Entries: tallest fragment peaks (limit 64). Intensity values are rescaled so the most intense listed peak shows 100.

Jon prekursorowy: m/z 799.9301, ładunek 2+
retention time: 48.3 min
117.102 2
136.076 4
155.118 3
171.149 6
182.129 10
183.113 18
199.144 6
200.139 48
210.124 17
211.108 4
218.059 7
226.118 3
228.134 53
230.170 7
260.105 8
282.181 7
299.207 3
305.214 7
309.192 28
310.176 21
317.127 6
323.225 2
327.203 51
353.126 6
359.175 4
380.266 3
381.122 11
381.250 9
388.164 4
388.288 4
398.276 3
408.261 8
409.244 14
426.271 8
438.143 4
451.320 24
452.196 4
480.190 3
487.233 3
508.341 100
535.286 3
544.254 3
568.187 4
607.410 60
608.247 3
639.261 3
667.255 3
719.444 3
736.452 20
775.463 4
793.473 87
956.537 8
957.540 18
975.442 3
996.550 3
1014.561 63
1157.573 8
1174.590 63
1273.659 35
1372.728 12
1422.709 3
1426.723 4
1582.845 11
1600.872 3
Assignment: QVVVC(cam)GYGEVGK(tmtpro) 0.99
Calculated mass: 1597.8459 Da
Neutral mass: 1597.846 Da
Order not shown by the fragments: Q1-V2, C5-G6
Fragment assignments:
- 508.341: y2
- 793.473: y5
- 607.410: y3
- 228.134: b2
- 327.203: b3
- 200.139: a2
- 309.192: b3-18
- 451.320: y1
- 310.176: b3-17
- 736.452: y4
- 210.124: b2-18
- 409.244: b4-17
- 381.122: internal C(cam)GY
- 426.271: b4
- 408.261: b4-18
- 260.105: internal VC(cam)
- 956.537: y6
- 305.214: intact tag
- 218.059: internal C(cam)G
- 317.127: internal VC(cam)G
- 199.144: internal VV
- 171.149: internal VV-28
- 211.108: b2-17
- 775.463: y5-18
- 136.076: imm(Y)
- 438.143: internal C(cam)GYG
- 359.175: internal VVC(cam)
- 480.190: internal VC(cam)GY
- 398.276: a4
- 299.207: a3

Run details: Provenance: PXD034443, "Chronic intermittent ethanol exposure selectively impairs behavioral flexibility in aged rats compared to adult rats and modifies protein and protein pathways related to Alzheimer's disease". The sample comes from Rattus norvegicus. Conditions of this sample: material: hippocampus; time: young adult (8 weeks old at start); tmt mix: ethanol gavage and water gavage rats; fraction: 17. Digestion was done with trypsin. Instrument used: Q Exactive HF.